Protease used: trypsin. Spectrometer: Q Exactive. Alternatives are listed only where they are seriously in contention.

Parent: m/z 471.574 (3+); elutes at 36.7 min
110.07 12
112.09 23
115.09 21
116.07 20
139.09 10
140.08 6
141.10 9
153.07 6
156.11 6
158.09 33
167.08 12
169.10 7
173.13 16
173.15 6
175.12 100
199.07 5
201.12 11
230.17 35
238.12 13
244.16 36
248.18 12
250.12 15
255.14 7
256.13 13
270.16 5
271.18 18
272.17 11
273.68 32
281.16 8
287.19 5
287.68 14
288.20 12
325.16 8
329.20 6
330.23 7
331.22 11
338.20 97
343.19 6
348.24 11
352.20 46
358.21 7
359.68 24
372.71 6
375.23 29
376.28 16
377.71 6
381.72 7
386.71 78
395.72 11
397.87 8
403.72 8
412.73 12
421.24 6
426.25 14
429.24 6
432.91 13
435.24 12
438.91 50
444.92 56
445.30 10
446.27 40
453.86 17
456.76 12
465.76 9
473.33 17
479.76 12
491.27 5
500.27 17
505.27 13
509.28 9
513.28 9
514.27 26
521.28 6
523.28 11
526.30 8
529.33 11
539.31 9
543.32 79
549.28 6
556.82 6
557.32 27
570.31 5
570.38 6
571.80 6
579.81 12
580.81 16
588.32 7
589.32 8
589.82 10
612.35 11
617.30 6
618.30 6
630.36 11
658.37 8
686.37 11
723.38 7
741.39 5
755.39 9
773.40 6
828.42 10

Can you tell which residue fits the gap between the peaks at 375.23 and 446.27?
The residue matching the gap of 71.04 is alanine (A), residue mass 71.04.

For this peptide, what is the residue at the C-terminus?
R = arginine.

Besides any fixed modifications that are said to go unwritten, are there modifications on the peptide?
Yes, report a TMT 6/10/11-plex tag on the N-terminus and phosphorylation on S5.

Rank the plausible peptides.
(+229.16)-TRSES(+79.97)PASLR 98%

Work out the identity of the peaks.
- immonium R-NH3, 112.09
- int(PA-CO), 141.10
- y1-NH3+, 158.09
- int(PA), 169.10
- int(SL-CO), 173.13
- y1+, 175.12
- int(SL), 201.12
- tag ion, 230.17
- int(PAS-H2O), 238.12
- b2++, 244.16
- int(PAS), 256.13
- y2-NH3+, 271.18
- y5++, 272.17
- b3++, 287.68
- y2+, 288.20
- b1+, 331.22
- b4-H2O++, 343.19
- b4++, 352.20
- y3-NH3+, 358.21
- y3+, 375.23
- b5-H3PO4++, 386.71
- y4-NH3+, 429.24
- b6-H3PO4++, 435.24
- parent-H3PO4+++, 438.91
- y4+, 446.27
- b8-H3PO4++, 514.27
- y5-NH3+, 526.30
- y5+, 543.32
- b3-NH3+, 557.32
- y6-H3PO4+, 612.35
- b4-NH3+, 686.37
- y7-H3PO4+, 741.39
- y8-H3PO4+, 828.42